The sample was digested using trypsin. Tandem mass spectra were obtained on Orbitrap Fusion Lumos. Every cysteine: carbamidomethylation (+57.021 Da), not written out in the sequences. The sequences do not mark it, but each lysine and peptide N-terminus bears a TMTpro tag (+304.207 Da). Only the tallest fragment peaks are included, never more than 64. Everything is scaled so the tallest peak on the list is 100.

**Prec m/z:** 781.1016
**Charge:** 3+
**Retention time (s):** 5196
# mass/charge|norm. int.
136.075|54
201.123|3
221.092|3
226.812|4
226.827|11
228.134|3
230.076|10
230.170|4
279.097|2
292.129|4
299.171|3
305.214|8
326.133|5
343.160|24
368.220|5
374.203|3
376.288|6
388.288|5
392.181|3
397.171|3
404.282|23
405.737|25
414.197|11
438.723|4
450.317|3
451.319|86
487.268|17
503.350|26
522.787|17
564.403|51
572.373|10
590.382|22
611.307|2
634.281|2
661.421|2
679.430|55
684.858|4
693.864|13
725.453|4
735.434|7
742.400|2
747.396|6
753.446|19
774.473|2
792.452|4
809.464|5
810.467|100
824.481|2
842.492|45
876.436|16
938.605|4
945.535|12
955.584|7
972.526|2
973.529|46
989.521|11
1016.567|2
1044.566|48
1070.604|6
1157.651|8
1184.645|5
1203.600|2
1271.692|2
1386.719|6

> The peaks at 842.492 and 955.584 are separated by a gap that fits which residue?
The residue matching the gap of 113.092 is leucine or isoleucine (L/I), residue mass 113.084.

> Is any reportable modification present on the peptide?
Modifications to report: none.

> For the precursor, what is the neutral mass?
From (m/z − 1.00728) × 3 we get 2340.283 Da.

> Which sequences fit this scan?
VVSYGYALNDLYDIK
P(correct): 0.99
Other possibilities: -

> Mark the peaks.
451.319 y1+ +K | 564.403 y2+ +I | 679.430 y3+ +D | 842.492 y4+ +Y | 955.584 y5+ +L | 1070.604 y6+ +D | 1184.645 y7+ +N | 404.282 b1+ +V | 503.350 b2+ +V | 590.382 b3+ +S | 753.446 b4+ +Y | 810.467 b5+ +G | 973.529 b6+ +Y | 1044.566 b7+ +A | 1157.651 b8+ +L | 1271.692 b9+ +N | 1386.719 b10+ +D | 661.421 y3-H2O+ | 824.481 y4-H2O+ | 572.373 b3-H2O+ | 735.434 b4-H2O+ | 792.452 b5-H2O+ | 376.288 a1+ | 725.453 a4+ | 945.535 a6+ | 1016.567 a7+ | 221.092 int. YG | 228.134 int. LN | 230.076 int. ND | 279.097 int. YD | 292.129 int. GYA | 299.171 int. ALN | 343.160 int. LND | 392.181 int. DLY | 414.197 int. ALND | 136.075 imm Y | 305.214 cleaved tag

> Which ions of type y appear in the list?
y1, y2, y3, y4, y5, y6 and y7.

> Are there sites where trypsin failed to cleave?
Count: 0.

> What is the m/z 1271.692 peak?
Ion: b9+. m/z: 1271.692. Corresponds to the first 9 residues (VVSYGYALN), charge 1+.

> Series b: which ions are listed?
b1, b2, b3, b4, b5, b6, b7, b8, b9 and b10.